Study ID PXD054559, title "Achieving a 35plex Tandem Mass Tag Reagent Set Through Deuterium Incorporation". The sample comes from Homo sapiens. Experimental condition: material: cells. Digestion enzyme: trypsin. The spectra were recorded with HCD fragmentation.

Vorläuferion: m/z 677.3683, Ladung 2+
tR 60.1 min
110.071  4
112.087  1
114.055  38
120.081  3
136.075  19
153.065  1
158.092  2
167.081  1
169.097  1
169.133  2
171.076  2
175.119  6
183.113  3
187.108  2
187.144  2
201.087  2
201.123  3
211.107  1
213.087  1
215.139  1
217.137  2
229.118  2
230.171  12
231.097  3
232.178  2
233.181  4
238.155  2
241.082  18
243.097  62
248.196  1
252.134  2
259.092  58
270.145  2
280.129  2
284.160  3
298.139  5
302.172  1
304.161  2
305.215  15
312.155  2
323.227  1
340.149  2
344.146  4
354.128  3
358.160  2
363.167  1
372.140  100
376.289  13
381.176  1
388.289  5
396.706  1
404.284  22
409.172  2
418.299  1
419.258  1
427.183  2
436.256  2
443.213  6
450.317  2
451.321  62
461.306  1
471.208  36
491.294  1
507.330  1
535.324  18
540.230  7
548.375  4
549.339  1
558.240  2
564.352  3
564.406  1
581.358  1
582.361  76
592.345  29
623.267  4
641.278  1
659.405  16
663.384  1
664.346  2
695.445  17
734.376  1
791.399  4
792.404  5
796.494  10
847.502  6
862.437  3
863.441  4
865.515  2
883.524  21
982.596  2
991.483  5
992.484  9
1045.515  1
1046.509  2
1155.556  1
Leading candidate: [Acetyl]-AEEVSTLMK[TMTpro], probability 99%
Modified residues: acetylation on the N-terminus and a TMTpro tag on K9 | Elemental formula: C52[13C]7H101N11[15N]2O20S | Matched intensity: 68% | Bond coverage: 8 of 8 | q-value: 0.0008 | Measured neutral mass: 1352.722 Da
Peak labels: 114.055 = b1 | 169.097 = int. VS-H2O | 187.108 = int. VS | 187.144 = int. TL-CO | 201.123 = int. EV-CO | 211.107 = int. EV-H2O | 215.139 = int. TL | 229.118 = int. EV | 231.097 = int. EE-CO | 241.082 = int. EE-H2O | 243.097 = b2 | 259.092 = int. EE | 284.160 = int. STL-H2O | 302.172 = int. STL | 305.215 = whole tag | 340.149 = int. EEV-H2O | 344.146 = a3 | 354.128 = b3-H2O | 358.160 = int. EEV | 372.140 = b3 | 443.213 = a4 | 451.321 = y1 | 471.208 = b4 | 540.230 = b5-H2O | 558.240 = b5 | 564.352 = y2-H2O | 582.361 = y2 | 641.278 = b6-H2O | 695.445 = y3 | 796.494 = y4 | 865.515 = y5-H2O | 883.524 = y5 | 982.596 = y6